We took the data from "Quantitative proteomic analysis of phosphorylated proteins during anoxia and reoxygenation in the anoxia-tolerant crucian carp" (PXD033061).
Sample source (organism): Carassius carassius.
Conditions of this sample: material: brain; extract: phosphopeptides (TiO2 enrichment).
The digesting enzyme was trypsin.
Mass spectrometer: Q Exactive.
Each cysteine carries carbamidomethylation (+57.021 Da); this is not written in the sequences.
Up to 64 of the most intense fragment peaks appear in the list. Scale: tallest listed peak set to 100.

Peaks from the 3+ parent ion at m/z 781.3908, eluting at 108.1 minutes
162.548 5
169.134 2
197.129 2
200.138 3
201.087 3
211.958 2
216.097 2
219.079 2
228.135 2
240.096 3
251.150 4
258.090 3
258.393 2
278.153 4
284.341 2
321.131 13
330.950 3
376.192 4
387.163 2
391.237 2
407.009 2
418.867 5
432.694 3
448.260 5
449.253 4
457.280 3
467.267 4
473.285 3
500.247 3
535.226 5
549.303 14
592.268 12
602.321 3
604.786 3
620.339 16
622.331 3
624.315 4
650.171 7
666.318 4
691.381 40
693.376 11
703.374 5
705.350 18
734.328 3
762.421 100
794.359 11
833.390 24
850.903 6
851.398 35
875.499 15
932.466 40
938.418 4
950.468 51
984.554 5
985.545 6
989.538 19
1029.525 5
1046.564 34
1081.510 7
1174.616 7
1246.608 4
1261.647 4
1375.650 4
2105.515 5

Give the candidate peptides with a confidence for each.
EQASHLGGAVMSGAGNIAAATGLMK
Est. probability: 99%
Other possibilities: none found

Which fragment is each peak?
278.153 [y2], 391.237 [y3], 448.260 [y4], 549.303 [y5], 620.339 [y6], 691.381 [y7], 762.421 [y8], 875.499 [y9], 989.538 [y10], 1046.564 [y11], 1174.616 [y13], 1261.647 [y14], 666.318 [b6], 851.398 [b9], 950.468 [b10], 1081.510 [b11], 734.328 [b16²⁺], 602.321 [y6-H2O], 1029.525 [y11-NH3], 622.331 [y14-H2O²⁺], 1375.650 [y15-NH3], 240.096 [b2-H2O], 535.226 [b5-H2O], 833.390 [b9-H2O], 932.466 [b10-H2O], 200.138 [int NI-CO], 216.097 [int SGA], 219.079 [int MS], 228.135 [int NI], 251.150 [int HL]